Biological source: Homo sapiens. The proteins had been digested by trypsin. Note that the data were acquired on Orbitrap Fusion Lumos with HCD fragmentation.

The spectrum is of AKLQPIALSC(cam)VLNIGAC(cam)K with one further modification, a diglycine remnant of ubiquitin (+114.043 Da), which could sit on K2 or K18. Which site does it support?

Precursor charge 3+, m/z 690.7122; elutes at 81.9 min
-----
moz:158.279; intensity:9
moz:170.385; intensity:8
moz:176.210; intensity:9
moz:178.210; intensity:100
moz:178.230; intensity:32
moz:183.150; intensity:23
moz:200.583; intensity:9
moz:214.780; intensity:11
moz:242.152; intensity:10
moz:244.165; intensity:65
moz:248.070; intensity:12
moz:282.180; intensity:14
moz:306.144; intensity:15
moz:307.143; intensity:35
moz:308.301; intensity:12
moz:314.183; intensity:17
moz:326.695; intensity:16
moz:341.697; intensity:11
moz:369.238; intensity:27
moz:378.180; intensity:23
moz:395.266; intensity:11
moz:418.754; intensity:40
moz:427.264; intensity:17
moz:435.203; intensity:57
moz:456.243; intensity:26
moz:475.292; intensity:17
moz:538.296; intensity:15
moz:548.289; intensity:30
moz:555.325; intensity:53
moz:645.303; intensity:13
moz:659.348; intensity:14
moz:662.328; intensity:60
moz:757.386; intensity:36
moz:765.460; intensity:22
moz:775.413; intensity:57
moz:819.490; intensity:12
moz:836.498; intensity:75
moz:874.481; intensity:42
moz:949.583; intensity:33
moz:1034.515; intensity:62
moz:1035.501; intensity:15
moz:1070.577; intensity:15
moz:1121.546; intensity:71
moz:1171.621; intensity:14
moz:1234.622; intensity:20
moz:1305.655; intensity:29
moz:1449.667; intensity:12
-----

The residue carrying it is K2: AK(gg)LQPIALSC(cam)VLNIGAC(cam)K. The evidence from b7 at 836.498, y9 at 1034.515 and y10 at 1121.546 fits K2 and not K18.

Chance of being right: 0.99
Assignments:
y2 307.14
y3 378.18
y4 435.20
y5 548.29
y6 662.33
y7 775.41
y8 874.48
y9 1034.52
y10 1121.55
y11 1234.62
y12 1305.66
b2 314.18
b3 427.26
b4 555.33
b5^2 326.70
b6 765.46
b7 836.50
b7^2 418.75
b8 949.58
b8^2 475.29
y6-NH3 645.30
b4-NH3 538.30
int. LQ 242.15
int. SC(cam) 248.07
int. PIA 282.18
int. PIAL 395.27